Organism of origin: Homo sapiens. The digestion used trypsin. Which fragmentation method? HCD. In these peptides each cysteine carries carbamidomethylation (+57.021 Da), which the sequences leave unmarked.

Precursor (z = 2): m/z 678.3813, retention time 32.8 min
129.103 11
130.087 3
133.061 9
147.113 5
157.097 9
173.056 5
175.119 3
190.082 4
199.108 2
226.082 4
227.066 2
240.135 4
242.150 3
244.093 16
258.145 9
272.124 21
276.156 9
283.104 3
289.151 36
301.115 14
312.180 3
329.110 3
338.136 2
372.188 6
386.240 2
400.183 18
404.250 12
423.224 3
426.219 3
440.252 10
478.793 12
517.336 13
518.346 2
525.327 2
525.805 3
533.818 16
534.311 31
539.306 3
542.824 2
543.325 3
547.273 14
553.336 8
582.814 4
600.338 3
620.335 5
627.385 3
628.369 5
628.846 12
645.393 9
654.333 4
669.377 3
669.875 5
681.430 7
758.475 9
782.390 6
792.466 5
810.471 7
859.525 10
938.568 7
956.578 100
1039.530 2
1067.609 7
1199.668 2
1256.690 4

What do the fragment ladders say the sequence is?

Precursor at m/z 678.3813 and 2+, hence neutral mass 1354.748 Da.

We read the y series from the C-terminus, starting from water plus a proton (19.018):
y1 147.113: +128.095 = K
y2 276.156: +129.043 = E
y3 404.250: +128.094 = K
y4 517.336: +113.086 = L/I
y5 645.393: +128.057 = Q
y6 758.475: +113.082 = L/I
y7 859.525: +101.050 = T
y8 956.578: +97.053 = P
y10 1199.668: +243.090 = a gap that fits D + Q, or E + N, or G + W (order open)
y11 1256.690: +57.022 = G
Beyond the last y ion, up to the whole peptide (MH+): 99.07 = V

Take a proton (1.007) as the start and read the b series from the N-terminus:
b? 157.097: +156.090 = a gap that fits R, or G + V (order open)
b? 272.124: +115.027 = D
b? 400.183: +128.059 = Q

We match the spectrum to VGDQPTLQLKEK, calculated mass 1354.746 Da. The mass differences alone cannot distinguish L from I.

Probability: 99%
Annotation:
147.113: y1+
276.156: y2+
404.250: y3+
517.336: y4+
645.393: y5+
758.475: y6+
859.525: y7+
956.578: y8+
478.793: y8++
542.824: y9++
1199.668: y10+
600.338: y10++
1256.690: y11+
628.846: y11++
157.097: b2+
272.124: b3+
400.183: b4+
130.087: y1-NH3+
258.145: y2-H2O+
386.240: y3-H2O+
627.385: y5-H2O+
628.369: y5-NH3+
938.568: y8-H2O+
1067.609: y9-NH3+
533.818: y9-H2O++
534.311: y9-NH3++
620.335: y11-NH3++
129.103: a2+
372.188: a4+
669.377: prec-H2O++
173.056: internal-GD
199.108: internal-PT
242.150: internal-LQ
244.093: internal-DQ
301.115: internal-GDQ
440.252: internal-QPTL
553.336: internal-PTLQL
681.430: internal-PTLQLK
543.325: y9++ M+1
669.875: prec-H2O++ M+1